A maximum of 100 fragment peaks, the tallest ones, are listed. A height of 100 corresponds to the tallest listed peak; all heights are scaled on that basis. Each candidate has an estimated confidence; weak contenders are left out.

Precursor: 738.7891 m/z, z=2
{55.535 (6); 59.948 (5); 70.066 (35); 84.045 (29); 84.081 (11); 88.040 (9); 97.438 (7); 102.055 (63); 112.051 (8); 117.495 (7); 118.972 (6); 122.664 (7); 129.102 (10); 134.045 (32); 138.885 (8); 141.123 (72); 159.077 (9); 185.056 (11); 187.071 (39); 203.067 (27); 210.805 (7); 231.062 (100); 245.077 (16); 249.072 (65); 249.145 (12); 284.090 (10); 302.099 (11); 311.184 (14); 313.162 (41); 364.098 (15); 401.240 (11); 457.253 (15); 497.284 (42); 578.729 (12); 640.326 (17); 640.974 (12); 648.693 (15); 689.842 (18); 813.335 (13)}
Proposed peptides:
1. GENMNC[Propionamide]VC[Propionamide]YC[Propionamide]K - 0.60
Precursor neutral mass: 1475.564 Da
Annotated peaks:
84.045 imm(E-H2O)
84.081 imm(K-NH3)
102.055 imm(E)
129.102 y1-H2O
159.077 a2
187.071 b2
284.090 b3-NH3

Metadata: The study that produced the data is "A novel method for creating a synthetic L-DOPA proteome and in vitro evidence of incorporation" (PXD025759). Organism(s): Homo sapiens. Recorded for this sample: strain: SH-SY5Y; material: cell lysate tryptic digest (pooled, untreated cells); treatment: none (unconverted control digest); dose: none. The digesting enzyme was trypsin. Mass spectrometer used: Q Exactive.